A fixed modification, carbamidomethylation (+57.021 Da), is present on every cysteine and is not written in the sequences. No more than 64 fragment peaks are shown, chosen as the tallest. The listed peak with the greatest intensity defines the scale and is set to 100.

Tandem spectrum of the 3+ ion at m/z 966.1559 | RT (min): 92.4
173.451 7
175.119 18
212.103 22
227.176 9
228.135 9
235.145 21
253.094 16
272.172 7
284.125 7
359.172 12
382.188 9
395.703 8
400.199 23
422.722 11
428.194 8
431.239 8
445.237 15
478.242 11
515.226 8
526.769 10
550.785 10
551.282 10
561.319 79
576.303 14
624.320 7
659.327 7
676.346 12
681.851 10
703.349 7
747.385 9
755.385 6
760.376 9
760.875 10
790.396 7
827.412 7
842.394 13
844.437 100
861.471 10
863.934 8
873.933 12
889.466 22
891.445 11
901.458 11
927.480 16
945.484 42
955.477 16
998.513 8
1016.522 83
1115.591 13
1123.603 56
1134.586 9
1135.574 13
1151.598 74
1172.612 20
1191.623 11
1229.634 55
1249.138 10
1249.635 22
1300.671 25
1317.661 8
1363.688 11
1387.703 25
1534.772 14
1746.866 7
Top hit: YVHDNGRLPVPNFSAGGVATPADAALMR - 0.99
Formula: C127H198N38O38S
Calculated monoisotopic mass: 2895.4450 Da
Mass error: +0.3 ppm
Share of listed intensity explained: 81%
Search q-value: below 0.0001
Protein: Pyridoxal 5'-phosphate synthase subunit PdxS (pdxS, Q8RDP7)
Protein positions: 186-213
Order taken from the database: Y1-V2, N5-R7, P11-N12, A24-M27
Peak labels:
ion	m/z
y1	175.119
int. PN	212.103
int. GVA	228.135
a2	235.145
int. HD	253.094
int. PAD	284.125
int. PNF	359.172
b3-18	382.188
b3	400.199
y8^2+	422.722
b8^2+	478.242
b4	515.226
b9^2+	526.769
y5	561.319
b10^2+	576.303
y6-17	659.327
y6	676.346
b12^2+	681.851
y7	747.385
b13^2+	755.385
b14-17^2+	790.396
y8-17	827.412
b7	842.394
y8	844.437
b17^2+	891.445
y9-18	927.480
y9	945.484
b8	955.477
y10-18	998.513
y10	1016.522
y11	1115.591
a10	1123.603
b10	1151.598
y12	1172.612
y24^2+	1191.623
y13	1229.634
y25^2+	1249.138
y25^2+ 13C	1249.635
y14	1300.671
y26^2+	1317.661
y15	1387.703
y16	1534.772

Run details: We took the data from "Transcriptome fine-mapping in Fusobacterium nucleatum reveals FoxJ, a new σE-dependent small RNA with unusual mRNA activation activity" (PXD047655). Taxonomy: Fusobacterium nucleatum subsp. nucleatum ATCC 23726. Conditions of this sample: strain: ATCC 23726; material: cells; genome: NZ_CP028109.1. The protease here was trypsin. MS2 spectra: HCD, acquired on Orbitrap Fusion.